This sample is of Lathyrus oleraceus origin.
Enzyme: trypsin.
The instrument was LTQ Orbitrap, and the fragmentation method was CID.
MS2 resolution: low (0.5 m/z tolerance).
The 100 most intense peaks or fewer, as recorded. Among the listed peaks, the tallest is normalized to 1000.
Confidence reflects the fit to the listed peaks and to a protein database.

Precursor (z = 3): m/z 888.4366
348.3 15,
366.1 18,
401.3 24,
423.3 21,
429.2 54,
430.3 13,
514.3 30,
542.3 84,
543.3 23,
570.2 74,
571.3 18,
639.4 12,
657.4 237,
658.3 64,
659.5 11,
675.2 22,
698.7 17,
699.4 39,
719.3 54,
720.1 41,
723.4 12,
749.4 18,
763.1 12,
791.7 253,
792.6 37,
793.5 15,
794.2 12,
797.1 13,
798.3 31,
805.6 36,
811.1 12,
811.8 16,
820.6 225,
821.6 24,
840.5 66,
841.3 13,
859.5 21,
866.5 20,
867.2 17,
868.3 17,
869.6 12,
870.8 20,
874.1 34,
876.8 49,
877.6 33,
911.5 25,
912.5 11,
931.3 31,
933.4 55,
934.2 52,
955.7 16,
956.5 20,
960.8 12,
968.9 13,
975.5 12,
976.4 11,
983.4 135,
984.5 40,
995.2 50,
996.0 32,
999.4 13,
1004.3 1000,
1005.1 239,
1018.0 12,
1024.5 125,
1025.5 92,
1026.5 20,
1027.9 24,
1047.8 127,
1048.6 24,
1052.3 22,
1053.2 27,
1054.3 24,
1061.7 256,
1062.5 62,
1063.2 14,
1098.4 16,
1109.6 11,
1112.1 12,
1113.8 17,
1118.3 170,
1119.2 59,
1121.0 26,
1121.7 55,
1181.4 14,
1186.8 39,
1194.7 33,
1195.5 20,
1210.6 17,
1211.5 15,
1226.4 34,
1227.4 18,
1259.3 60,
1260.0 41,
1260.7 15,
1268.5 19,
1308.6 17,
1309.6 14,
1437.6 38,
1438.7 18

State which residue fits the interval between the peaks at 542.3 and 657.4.
The distance between the peaks is 115.1, which fits the residue mass of aspartate (D), 115.0.

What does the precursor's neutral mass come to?
Mass (neutral) 2662.288 Da, computed as (m/z − 1.00728) × 3.

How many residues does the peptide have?
Peptide length = 23 residues.

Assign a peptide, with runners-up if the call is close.
  SGFHIDPYHGDRAADLLVEFFEK (confidence 0.99)

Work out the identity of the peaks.
y(3) = 423.3, b(4) = 429.2, b(4) M+1 = 430.3, a(5) = 514.3, b(5) = 542.3, b(5) M+1 = 543.3, b(6) = 657.4, b(6) M+1 = 658.3, y(5) = 699.4, y(12)++ = 719.3, y(20)+++ = 791.7, y(6) = 798.3, y(14)++ = 805.6, b(15)++ = 820.6, y(15)++ = 874.1, b(16)++ = 876.8, y(7) = 911.5, y(7) M+1 = 912.5, b(17)++ = 933.4, b(18)++ = 983.4, y(17)++ = 1004.3, y(8) = 1024.5, y(8) M+1 = 1025.5, b(19)++ = 1047.8, y(18)++ = 1061.7, y(19)++ = 1118.3, b(20)++ = 1121.0, b(21)++ = 1194.7, b(11) = 1226.4, b(11) M+1 = 1227.4, b(22)++ = 1259.3